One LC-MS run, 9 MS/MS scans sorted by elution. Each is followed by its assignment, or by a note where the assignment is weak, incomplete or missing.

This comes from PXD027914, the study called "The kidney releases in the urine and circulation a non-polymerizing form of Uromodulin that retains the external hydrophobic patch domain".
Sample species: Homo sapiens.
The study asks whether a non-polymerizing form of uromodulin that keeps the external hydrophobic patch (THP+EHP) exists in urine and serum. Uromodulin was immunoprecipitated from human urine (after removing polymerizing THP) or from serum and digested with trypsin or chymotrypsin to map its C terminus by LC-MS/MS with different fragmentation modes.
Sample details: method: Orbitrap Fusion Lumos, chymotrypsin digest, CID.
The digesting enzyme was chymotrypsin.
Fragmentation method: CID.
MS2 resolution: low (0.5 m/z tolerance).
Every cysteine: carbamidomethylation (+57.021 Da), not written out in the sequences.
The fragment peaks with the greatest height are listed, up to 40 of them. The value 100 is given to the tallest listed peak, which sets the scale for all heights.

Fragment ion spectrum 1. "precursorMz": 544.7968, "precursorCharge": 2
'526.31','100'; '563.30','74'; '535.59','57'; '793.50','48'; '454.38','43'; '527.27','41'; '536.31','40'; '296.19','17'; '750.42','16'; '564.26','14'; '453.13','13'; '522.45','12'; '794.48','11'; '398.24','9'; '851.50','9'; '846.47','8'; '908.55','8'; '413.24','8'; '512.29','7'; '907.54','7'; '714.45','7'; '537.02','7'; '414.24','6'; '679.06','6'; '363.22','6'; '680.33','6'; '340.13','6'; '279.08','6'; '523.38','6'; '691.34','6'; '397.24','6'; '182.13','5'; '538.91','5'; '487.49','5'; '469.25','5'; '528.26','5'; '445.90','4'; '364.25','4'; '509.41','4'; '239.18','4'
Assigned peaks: y1 at 182.13; y2-NH3 at 279.08; y2 at 296.19; b4 at 398.24; b9^2 at 454.38; b5 at 526.31; b5 iso1 at 527.27; p-H2O^2 at 535.59; y5 at 563.30; y5 iso1 at 564.26; b7 at 680.33; y6 at 691.34; b8 at 793.50; b8 iso1 at 794.48; b9 at 907.54
Interpretation: ARVAQPGINY
Estimated confidence: strong, 95%

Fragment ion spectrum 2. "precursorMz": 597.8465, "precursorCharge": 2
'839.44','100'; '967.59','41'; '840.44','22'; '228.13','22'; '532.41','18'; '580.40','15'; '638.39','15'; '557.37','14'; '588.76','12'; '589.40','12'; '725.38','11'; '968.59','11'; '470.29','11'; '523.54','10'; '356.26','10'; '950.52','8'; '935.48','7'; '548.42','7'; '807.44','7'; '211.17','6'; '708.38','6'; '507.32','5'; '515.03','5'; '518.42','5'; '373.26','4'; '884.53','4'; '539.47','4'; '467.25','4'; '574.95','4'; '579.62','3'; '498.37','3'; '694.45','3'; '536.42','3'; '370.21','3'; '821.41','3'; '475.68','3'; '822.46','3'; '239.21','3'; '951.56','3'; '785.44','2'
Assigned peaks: b2-NH3 at 211.17; b2 at 228.13; b3 or y3-NH3 at 356.26; y3 at 373.26; y4 at 470.29; b5-NH3 or y5-H2O at 580.40; p-H2O^2 at 588.76; b6 at 725.38; y7 at 839.44; y7 iso1 at 840.44; b8 at 935.48; y8-NH3 at 950.52; y8-NH3 iso1 at 951.56; y8 at 967.59; y8 iso1 at 968.59
Interpretation: NLQLQQPLQL
Estimated confidence: strong, 90%
Could also be: VQQHIESKLL, very weak, 5%

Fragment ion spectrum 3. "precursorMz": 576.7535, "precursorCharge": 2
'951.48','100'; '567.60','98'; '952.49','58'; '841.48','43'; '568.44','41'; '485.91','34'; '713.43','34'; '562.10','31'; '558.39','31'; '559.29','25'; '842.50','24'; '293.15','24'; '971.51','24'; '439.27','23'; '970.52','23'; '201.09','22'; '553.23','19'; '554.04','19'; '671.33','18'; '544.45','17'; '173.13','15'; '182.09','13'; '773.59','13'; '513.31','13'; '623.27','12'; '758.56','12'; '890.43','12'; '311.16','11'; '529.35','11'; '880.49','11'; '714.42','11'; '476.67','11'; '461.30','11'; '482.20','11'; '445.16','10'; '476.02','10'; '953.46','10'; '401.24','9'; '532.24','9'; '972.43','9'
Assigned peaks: y1 at 182.09; y4 at 482.20; b4 at 513.31; b5-NH3 at 553.23; p-H2O^2 at 567.60; y6-NH3 at 623.27; b6 at 671.33; b9 at 971.51; b9 iso1 at 972.43
Interpretation: [Gln->pyro-Glu]-QCLKGTGENY
Estimated confidence: weak, 55%
Could also be: [Gln->pyro-Glu]-QCLKGTGNEY, very weak, 5%

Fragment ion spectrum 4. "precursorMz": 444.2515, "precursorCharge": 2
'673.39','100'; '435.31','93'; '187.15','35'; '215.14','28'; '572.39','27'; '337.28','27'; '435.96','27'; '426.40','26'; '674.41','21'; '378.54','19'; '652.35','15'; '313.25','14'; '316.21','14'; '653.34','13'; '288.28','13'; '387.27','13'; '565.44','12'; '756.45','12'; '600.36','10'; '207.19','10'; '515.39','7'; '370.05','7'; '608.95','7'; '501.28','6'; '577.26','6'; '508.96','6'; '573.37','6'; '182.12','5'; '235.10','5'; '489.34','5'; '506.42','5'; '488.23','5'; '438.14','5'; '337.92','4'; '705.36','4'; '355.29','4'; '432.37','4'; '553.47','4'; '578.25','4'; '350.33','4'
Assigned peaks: a2 at 187.15; b2 at 215.14; y2 at 288.28; b3 at 316.21; y6^2 at 337.28; b4-H2O at 355.29; y3 at 387.27; p-H2O^2 at 435.31; b5 at 501.28; y4 at 515.39; y5 at 572.39; y5 iso1 at 573.37; b6 at 600.36; y6 at 673.39; y6 iso1 at 674.41; b7 at 756.45
Interpretation: DVTGQVRL
Estimated confidence: very strong, 98%

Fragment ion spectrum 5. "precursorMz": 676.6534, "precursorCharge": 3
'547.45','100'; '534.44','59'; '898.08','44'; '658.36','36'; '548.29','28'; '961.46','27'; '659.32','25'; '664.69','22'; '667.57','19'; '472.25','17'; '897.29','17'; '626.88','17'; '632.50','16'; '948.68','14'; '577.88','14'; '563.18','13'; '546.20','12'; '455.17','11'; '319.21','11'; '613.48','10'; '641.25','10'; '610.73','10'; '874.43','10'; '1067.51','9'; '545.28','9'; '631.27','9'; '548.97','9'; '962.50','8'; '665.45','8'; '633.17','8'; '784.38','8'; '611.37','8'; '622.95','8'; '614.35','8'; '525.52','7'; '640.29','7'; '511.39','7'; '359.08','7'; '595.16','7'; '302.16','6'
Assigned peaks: b4-NH3 at 455.17; b4 at 472.25; y9^2 at 534.44; y10^2 at 577.88; b12^2 at 622.95; b6-H2O at 640.29; b6-NH3 at 641.25; b6 at 658.36; y6 at 784.38; b8 at 874.43; b9 at 961.46; b9 iso1 at 962.50; y9 at 1067.51
Interpretation: TTLRDASESPGENCQHLL
Estimated confidence: strong, 90%

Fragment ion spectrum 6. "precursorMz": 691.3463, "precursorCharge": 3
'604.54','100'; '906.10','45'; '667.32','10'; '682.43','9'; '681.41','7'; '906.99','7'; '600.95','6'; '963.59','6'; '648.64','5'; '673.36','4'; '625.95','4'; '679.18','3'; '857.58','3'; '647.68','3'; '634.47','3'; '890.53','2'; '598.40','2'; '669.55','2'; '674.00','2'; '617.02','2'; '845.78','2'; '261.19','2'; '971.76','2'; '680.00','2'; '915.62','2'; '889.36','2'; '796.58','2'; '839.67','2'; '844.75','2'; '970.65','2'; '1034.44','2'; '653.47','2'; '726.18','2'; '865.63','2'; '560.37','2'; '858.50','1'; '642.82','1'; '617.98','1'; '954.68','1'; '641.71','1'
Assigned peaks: nothing assigned
Interpretation: no confident match

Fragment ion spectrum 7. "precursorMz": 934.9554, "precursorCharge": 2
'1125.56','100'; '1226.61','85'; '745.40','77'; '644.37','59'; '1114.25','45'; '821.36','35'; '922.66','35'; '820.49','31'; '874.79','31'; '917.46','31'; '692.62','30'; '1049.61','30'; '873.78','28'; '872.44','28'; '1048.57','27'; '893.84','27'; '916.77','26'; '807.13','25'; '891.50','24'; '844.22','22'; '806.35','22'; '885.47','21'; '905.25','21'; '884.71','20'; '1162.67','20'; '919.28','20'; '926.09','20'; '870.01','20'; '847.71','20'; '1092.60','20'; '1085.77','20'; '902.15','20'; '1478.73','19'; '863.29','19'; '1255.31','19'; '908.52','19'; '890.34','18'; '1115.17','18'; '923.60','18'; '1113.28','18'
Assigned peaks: b7 at 820.49; y7 at 821.36; y8-NH3 or b8-H2O at 917.46; p-H2O^2 at 926.09; b9 at 1048.57; y9 at 1049.61; b10 or y10 at 1162.67; b13 at 1478.73
Interpretation: HIEVEVLDINDNSPQF
Estimated confidence: moderate, 80%

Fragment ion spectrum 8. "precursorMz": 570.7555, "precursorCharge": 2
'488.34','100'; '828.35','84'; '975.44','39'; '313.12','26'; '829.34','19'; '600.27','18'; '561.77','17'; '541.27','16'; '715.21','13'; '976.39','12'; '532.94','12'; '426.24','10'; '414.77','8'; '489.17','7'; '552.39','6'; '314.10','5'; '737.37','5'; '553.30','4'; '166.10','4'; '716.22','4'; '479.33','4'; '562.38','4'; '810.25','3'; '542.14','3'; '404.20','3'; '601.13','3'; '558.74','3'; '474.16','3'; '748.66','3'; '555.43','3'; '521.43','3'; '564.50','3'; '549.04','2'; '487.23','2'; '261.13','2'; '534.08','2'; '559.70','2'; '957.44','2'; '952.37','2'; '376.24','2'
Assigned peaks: y1 at 166.10; y2 at 313.12; b3 at 404.20; y3 at 426.24; y4 at 541.27; y4 iso1 at 542.14; p-H2O^2 at 561.77; b5 at 600.27; b5 iso1 at 601.13; b6 at 715.21; b6 iso1 at 716.22; y6 at 737.37; b7-H2O at 810.25; b7 at 828.35; b7 iso1 at 829.34; b8-H2O at 957.44; b8 at 975.44; b8 iso1 at 976.39
Interpretation: QDCPVDLFF
Estimated confidence: strong, 95%

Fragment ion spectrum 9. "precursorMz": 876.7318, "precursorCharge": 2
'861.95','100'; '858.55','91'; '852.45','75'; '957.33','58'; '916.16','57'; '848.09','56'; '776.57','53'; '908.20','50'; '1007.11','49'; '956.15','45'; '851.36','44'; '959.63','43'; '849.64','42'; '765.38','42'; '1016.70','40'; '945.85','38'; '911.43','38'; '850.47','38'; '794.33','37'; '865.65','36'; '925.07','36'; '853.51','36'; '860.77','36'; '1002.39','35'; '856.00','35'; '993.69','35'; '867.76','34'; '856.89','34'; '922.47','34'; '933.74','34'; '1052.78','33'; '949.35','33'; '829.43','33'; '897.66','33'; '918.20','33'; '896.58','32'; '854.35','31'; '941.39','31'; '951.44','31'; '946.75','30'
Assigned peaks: nothing assigned
Interpretation: unidentified